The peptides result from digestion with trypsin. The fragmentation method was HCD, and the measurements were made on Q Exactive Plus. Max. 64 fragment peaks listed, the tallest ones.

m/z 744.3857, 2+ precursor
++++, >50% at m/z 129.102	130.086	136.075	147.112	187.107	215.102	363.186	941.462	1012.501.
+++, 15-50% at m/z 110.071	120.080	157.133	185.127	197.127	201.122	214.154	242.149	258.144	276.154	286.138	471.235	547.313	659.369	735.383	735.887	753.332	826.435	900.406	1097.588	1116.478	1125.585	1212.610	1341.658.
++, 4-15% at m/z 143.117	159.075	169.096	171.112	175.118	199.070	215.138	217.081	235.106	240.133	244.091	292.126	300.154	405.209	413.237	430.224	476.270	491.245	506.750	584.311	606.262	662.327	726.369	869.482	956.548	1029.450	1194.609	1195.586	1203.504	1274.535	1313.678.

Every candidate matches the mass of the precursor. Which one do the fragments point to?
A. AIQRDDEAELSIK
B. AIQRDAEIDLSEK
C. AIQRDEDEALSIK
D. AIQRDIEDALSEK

Option: D; peptide: AIQRDIEDALSEK.

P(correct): 0.99
Interpreted peaks:
* 129.102 = y1-H2O
* 147.112 = y1
* 941.462 = b8
* 1012.501 = b9
* 363.186 = y3
* 130.086 = y1-NH3
* 1125.585 = b10
* 258.144 = y2-H2O
* 276.154 = y2
* 1341.658 = b12
* 1212.610 = b11
* 1097.588 = a10
* 735.887 = precursor-H2O²⁺ iso1
* 826.435 = b7
* 735.383 = precursor-H2O²⁺
* 157.133 = a2
* 214.154 = IQ-CO internal
* 242.149 = IQ internal
* 471.235 = b8²⁺
* 185.127 = b2
* 201.122 = LS internal
* 1194.609 = b11-H2O
* 476.270 = y4
* 217.081 = SE internal
* 300.154 = DAL internal
* 584.311 = b5
* 1195.586 = b11-NH3
* 506.750 = b9²⁺
* 662.327 = y6
* 199.070 = SE-H2O internal
* 405.209 = b7-NH3²⁺